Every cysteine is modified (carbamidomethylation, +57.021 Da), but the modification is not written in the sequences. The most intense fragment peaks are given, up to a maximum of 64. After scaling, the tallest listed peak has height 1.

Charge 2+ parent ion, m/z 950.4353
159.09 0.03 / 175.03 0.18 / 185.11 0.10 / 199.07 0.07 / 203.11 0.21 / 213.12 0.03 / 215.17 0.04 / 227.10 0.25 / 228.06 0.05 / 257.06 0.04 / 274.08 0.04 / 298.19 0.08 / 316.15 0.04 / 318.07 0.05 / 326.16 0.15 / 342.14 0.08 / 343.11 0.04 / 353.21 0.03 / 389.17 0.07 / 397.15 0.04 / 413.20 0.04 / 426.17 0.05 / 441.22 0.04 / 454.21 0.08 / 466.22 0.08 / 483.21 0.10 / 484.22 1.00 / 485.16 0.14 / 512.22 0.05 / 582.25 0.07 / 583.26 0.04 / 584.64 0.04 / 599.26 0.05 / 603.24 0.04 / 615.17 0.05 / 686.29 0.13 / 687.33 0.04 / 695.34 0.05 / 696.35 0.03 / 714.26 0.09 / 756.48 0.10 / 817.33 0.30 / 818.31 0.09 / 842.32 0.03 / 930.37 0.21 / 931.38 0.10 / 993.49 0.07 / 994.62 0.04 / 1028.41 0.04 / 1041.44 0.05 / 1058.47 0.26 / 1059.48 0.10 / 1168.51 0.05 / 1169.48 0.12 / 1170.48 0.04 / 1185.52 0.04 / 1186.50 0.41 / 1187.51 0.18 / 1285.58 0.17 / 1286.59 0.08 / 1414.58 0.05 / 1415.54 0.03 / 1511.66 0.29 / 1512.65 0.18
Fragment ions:
m/z 484.22: y4+
m/z 1186.50: y10+
m/z 817.33: y7+
m/z 1511.66: y13+
m/z 1058.47: y9+
m/z 203.11: b2+
m/z 930.37: y8+
m/z 1187.51: y10+ isotope
m/z 175.03: a2+
m/z 1512.65: y13+ isotope
m/z 1285.58: y11+
m/z 485.16: y4+ isotope
m/z 686.29: y6+
m/z 1169.48: y10-NH3+
m/z 1059.48: y9+ isotope
m/z 931.38: y8+ isotope
m/z 756.48: y13++
m/z 185.11: y1+
m/z 818.31: y7+ isotope
m/z 714.26: b7+
m/z 298.19: y2-H2O+
m/z 466.22: y4-H2O+
m/z 1286.59: y11+ isotope
m/z 389.17: b4+
m/z 582.25: y5-NH3+
m/z 1414.58: y12+
m/z 1168.51: y10-H2O+
m/z 615.17: b6+
m/z 1041.44: y9-NH3+
m/z 599.26: y5+
m/z 274.08: b3+
m/z 687.33: y6+ isotope
m/z 257.06: b3-NH3+
m/z 1170.48: y10-NH3+ isotope
m/z 316.15: y2+
m/z 1415.54: y12+ isotope
m/z 842.32: b8+
Possible sequences:
1. AMADPEVQQIMSDPAMR[Label:13C(6)15N(4)] (99%)
Precursor error: -0.2 ppm
Protein: Stress-induced-phosphoprotein 1 (STIP1, P31948)
Taxon: Homo sapiens
Order taken from the database: A1-M2, P14-A15

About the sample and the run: The sample is from Homo sapiens. The instrument was Orbitrap Fusion. Low-resolution MS/MS; allow 0.5 m/z on fragment masses.